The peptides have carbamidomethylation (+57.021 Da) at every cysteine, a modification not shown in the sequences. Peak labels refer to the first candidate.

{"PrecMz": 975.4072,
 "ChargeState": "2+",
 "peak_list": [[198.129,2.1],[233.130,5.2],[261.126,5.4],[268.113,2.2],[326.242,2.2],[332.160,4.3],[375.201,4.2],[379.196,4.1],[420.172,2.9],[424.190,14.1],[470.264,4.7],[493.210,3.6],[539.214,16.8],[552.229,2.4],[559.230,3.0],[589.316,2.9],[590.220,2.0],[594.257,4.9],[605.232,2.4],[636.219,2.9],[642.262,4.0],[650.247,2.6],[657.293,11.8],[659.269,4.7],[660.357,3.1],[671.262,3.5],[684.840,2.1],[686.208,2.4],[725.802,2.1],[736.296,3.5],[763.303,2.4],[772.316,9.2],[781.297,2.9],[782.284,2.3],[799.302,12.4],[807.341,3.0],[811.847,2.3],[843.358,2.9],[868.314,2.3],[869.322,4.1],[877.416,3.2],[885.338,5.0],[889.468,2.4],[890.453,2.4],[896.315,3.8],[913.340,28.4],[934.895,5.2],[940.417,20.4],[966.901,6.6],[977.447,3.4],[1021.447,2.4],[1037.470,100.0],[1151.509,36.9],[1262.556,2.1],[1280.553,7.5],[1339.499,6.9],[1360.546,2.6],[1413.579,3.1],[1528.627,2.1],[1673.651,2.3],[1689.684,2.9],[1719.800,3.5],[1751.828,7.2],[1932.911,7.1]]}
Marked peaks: 1037.470 (y9) | 1151.509 (y10) | 913.340 (b7) | 940.417 (y8) | 539.214 (b4) | 424.190 (b3) | 799.302 (b6) | 657.293 (y5) | 772.316 (y6) | 1280.553 (y11) | 966.901 (precursor-NH3++) | 261.126 (b2) | 233.130 (a2) | 659.269 (internal PPADDY) | 896.315 (b7-NH3) | 1689.684 (y14) | 843.358 (y7) | 781.297 (b6-H2O) | 1262.556 (y11-H2O)
Interpretation: M[+15.9949]LYDMENPPADDYFGR (prob. 99%)
Modifications: oxidation on M1 | Molecular formula: C85H120N20O29S2 | Calculated monoisotopic mass: 1948.7972 Da | Precursor mass error: +1.4 ppm | Bonds covered: 10 of 15 | Protein: Lipoma-preferred partner homolog (Lpp, Q8BFW7) | Neutral mass: 1948.800 Da

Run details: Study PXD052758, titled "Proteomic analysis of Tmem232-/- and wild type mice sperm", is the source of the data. In terms of species, the sample is from Mus musculus. Sample details: material: sperm from caudal epididymis; time: 8 weeks old; multiplexed genotypes: Tmem232 knockout and wild type. The peptides result from digestion with trypsin. These spectra were measured on timsTOF Pro. Fragments with a clear isotope pattern were recalculated as singly charged ions.